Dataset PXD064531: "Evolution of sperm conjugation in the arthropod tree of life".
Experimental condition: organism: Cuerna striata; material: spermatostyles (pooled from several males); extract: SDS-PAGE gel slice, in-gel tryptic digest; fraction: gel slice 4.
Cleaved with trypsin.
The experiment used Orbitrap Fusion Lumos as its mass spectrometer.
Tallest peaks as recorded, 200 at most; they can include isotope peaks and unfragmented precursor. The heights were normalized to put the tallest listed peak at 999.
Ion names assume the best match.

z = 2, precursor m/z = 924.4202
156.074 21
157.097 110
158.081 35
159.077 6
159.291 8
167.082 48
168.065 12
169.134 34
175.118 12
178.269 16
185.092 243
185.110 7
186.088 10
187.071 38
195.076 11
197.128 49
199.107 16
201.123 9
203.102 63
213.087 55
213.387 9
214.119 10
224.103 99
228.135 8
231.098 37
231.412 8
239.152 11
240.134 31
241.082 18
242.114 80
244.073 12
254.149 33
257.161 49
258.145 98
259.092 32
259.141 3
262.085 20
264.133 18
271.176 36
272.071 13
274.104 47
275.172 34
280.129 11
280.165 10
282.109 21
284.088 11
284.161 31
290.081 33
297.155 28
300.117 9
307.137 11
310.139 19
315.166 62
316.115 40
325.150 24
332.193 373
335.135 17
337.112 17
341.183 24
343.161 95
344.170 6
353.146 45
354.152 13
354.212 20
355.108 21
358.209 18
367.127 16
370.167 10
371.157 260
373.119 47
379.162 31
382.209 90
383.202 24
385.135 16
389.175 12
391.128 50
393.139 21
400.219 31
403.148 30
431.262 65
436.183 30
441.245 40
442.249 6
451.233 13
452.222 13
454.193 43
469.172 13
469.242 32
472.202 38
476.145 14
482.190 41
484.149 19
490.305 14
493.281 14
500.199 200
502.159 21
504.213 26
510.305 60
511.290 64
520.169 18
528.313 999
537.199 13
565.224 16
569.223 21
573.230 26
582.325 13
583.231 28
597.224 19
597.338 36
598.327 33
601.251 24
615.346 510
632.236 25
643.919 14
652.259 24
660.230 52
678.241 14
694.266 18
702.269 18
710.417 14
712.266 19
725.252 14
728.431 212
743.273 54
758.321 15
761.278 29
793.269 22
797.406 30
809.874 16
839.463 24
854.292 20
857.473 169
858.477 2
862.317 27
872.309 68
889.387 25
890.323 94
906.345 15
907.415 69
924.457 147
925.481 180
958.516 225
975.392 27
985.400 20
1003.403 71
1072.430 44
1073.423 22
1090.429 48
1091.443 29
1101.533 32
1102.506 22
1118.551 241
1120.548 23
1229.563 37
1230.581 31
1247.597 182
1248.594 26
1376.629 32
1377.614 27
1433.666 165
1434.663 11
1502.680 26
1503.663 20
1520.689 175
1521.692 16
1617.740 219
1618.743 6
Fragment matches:
157.097	VG internal
159.077	GE-CO internal
167.082	PS-H2O internal
169.134	PV-CO internal
185.092	PS internal
186.088	GQ internal
187.071	GE internal
197.128	PV internal
199.107	TP internal
201.123	LS internal
203.102	a2
213.087	b2-H2O
224.103	PSG-H2O internal
231.098	b2
241.082	EE-H2O internal
242.114	PSG internal
244.073	C[Carbamidomethyl]T-H2O internal
254.149	PVG internal
257.161	y2-H2O
258.145	y2-NH3
259.092	EE internal
262.085	C[Carbamidomethyl]T internal
272.071	EC[Carbamidomethyl]-H2O internal
274.104	SGE internal
275.172	y2
284.161	SPV internal
290.081	EC[Carbamidomethyl] internal
310.139	b3-H2O
315.166	y3-NH3
316.115	GEE internal
332.193	y3
341.183	SPVG internal
343.161	TPSG internal
371.157	PSGE internal
373.119	EC[Carbamidomethyl]T-H2O internal
382.209	PVGQ internal
391.128	EC[Carbamidomethyl]T internal
403.148	SGEE internal
431.262	y4
454.193	b5-H2O
472.202	b5
476.145	GEEC[Carbamidomethyl] internal
500.199	PSGEE internal
504.213	C[Carbamidomethyl]TEL internal
511.290	y5-NH3
520.169	EEC[Carbamidomethyl]T internal
528.313	y5
583.231	b6-H2O
597.338	y6-H2O
598.327	y6-NH3
601.251	b6
615.346	y6
660.230	PSGEEC[Carbamidomethyl] internal
710.417	y7-H2O
728.431	y7
839.463	y8-H2O
857.473	y8
858.477	y8 M+1
872.309	b8-H2O
890.323	b8
958.516	y9
1101.533	y10-NH3
1118.551	y10
1247.597	y11
1248.594	y11 M+1
1376.629	y12
1433.666	y13
1434.663	y13 M+1
1502.680	y14-H2O
1503.663	y14-NH3
1520.689	y14
1521.692	y14 M+1
1617.740	y15
1618.743	y15 M+1
Candidate: ETPSGEEC[Carbamidomethyl]TELSPVGQK
Confidence: 0.99
Mods: carbamidomethylation on C8
Precursor error: +0.2 ppm
Matched intensity: 74%
Backbone bonds with an ion: 14 of 16
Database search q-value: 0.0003
Residues whose order the peaks leave open: E1-T2, Q16-K17